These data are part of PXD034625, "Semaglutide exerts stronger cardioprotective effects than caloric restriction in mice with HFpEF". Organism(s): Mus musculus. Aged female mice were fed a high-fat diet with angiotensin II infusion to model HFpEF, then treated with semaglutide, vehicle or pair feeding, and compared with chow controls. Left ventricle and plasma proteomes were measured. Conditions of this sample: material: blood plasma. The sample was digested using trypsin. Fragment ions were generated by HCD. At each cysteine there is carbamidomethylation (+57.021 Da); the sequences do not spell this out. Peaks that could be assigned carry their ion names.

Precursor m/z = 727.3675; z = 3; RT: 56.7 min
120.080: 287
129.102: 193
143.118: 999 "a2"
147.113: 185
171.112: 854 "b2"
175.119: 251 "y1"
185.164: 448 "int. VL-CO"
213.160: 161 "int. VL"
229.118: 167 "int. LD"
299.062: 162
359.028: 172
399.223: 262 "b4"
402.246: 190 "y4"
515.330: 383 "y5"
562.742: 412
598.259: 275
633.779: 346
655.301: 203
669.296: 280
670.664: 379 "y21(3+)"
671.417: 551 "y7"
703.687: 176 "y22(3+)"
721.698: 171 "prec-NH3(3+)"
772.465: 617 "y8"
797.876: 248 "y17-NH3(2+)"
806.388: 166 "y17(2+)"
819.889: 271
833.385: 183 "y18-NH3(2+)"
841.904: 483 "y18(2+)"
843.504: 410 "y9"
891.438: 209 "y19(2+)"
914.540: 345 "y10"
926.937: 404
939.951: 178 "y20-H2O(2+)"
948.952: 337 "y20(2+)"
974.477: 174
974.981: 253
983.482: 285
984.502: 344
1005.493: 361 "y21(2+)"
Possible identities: {"AVLDVAETGTEAAAATGVIGGIR and a calcium ion in place of two protons (+37.947 Da), position not fixed by the fragments": "90%"}
Protein match: Serine protease inhibitor A3K (Serpina3k, P07759) | Position in protein: 361-383